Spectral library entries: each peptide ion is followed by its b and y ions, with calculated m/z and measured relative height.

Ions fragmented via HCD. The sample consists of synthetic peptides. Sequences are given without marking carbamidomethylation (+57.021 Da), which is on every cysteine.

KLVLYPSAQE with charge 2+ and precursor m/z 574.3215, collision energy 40
617.402 (100) (b5),
148.060 (67) (y1),
454.339 (46) (b4),
531.241 (39) (y5),
341.255 (37) (b3),
276.119 (26) (y2),
801.487 (15) (b7),
872.524 (14) (b8),
242.186 (10) (b2),
347.156 (8) (y3),
694.304 (8) (y6),
434.188 (5) (y4),
357.731 (2) (b6++),
714.455 (2) (b6),
1000.583 (2) (b9)

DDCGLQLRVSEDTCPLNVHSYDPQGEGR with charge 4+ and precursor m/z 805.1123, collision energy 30
643.316 (100) (y6),
784.876 (49) (y14++),
943.119 (36) (y25+++),
1008.438 (35) (y9),
1145.497 (28) (y10),
886.417 (26) (y23+++),
231.061 (18) (b2),
843.731 (16) (y22+++),
573.252 (14) (y10++),
996.463 (14) (y26+++),
921.406 (13) (y8),
391.092 (12) (b3),
864.892 (11) (y15++),
448.113 (9) (b4),
924.112 (9) (y24+++),
232.140 (8) (y2),
561.197 (8) (b5),
758.343 (8) (y7),
915.415 (8) (y16++),
958.441 (8) (b8),
1037.450 (8) (y18++),
679.808 (7) (y12++),
1244.565 (7) (y11),
523.587 (6) (y14+++),
736.350 (6) (y13++),
806.036 (6) (y21+++),
1358.608 (6) (y12),
175.119 (3) (y1),
418.204 (3) (y4),
972.929 (3) (y17++),
1057.510 (3) (b9),
1080.966 (3) (y19++),
576.930 (2) (y15+++)

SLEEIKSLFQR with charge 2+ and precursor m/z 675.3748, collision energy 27
650.362 (100) (y5),
778.457 (95) (y6),
575.317 (79) (y9++),
459.209 (76) (b4),
891.541 (39) (y7),
201.123 (37) (b2),
330.166 (24) (b3),
572.293 (24) (b5),
1020.584 (24) (y8),
510.795 (23) (y8++),
1149.626 (22) (y9),
450.246 (19) (y3),
563.330 (16) (y4),
175.119 (13) (y1),
631.859 (13) (y10++),
446.274 (9) (y7++),
787.420 (8) (b7),
303.178 (7) (y2),
900.504 (6) (b8),
389.732 (5) (y6++),
700.388 (4) (b6),
1047.572 (3) (b9),
1175.631 (3) (b10)

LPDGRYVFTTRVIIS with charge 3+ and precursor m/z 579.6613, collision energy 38
706.406 (100) (y12++),
812.446 (84) (y14++),
703.383 (57) (b12++),
763.920 (53) (y13++),
759.925 (22) (b13++),
653.849 (16) (b11++),
789.483 (15) (y7),
106.050 (14) (y1),
936.551 (12) (y8),
219.134 (11) (y2),
211.144 (7) (b2),
1198.683 (7) (y10),
688.435 (6) (y6),
1035.620 (4) (y9),
539.294 (2) (b5),
587.388 (2) (y5),
801.425 (2) (b7),
816.467 (1) (b14++)

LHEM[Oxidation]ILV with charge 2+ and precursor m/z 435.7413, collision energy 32
527.228 (100) (b4),
640.312 (72) (b5),
118.086 (28) (y1),
380.193 (26) (b3),
251.150 (22) (b2),
231.170 (12) (y2),
264.118 (12) (b4++),
753.396 (9) (b6),
757.391 (4) (y6)

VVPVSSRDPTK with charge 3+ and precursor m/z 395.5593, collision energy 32
790.405 (100) (y7),
345.213 (50) (y3),
889.474 (38) (y8),
147.113 (28) (y1),
493.767 (24) (y9++),
199.144 (21) (b2),
248.160 (16) (y2),
445.241 (14) (y8++),
395.706 (12) (y7++),
703.373 (10) (y6),
460.240 (4) (y4),
986.527 (1) (y9)

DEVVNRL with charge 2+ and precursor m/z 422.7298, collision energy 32
501.314 (100) (y4),
600.383 (85) (y5),
245.077 (65) (b2),
402.246 (38) (y3),
344.145 (5) (b3),
132.102 (4) (y1),
288.203 (4) (y2),
251.161 (1) (y4++)

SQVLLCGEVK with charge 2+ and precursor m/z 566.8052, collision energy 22
216.098 (100) (b2),
917.512 (99) (y8),
818.444 (86) (y7),
315.166 (56) (b3),
705.360 (50) (y6),
592.276 (30) (y5),
428.250 (19) (b4),
541.334 (9) (b5),
432.245 (8) (y4),
459.260 (7) (y8++),
147.113 (5) (y1),
246.181 (5) (y2),
523.289 (3) (y9++),
701.365 (3) (b6),
887.429 (3) (b8),
986.498 (3) (b9)

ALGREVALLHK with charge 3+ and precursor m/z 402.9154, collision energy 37
626.362 (100) (b6),
284.172 (72) (y2),
147.113 (27) (y1),
511.809 (23) (y9++),
397.256 (17) (y3),
185.128 (16) (b2),
527.294 (14) (b5),
398.251 (11) (b4),
581.377 (11) (y5),
697.399 (11) (b7),
510.340 (10) (y4),
568.351 (5) (y10++),
810.483 (4) (b8),
313.685 (3) (b6++),
680.445 (2) (y6),
809.488 (1) (y7)

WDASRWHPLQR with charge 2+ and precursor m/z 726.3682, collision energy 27
575.815 (100) (y9++),
175.119 (14) (y1),
513.314 (8) (y4),
939.422 (8) (b7),
1277.617 (8) (b10),
836.453 (7) (y6),
616.284 (3) (b5),
650.373 (3) (y5),
303.178 (2) (y2),
639.312 (2) (b10++),
1149.559 (2) (b9),
575.283 (1) (b9++),
633.329 (1) (y10++)

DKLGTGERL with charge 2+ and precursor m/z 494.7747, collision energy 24
745.420 (100) (y7),
632.336 (97) (y6),
244.129 (49) (b2),
437.261 (49) (y8++),
357.213 (35) (b3),
474.267 (14) (y4),
575.315 (14) (y5),
429.227 (9) (b8++),
414.235 (7) (b4),
515.282 (5) (b5),
288.203 (3) (y2),
417.246 (1) (y3),
701.346 (1) (b7)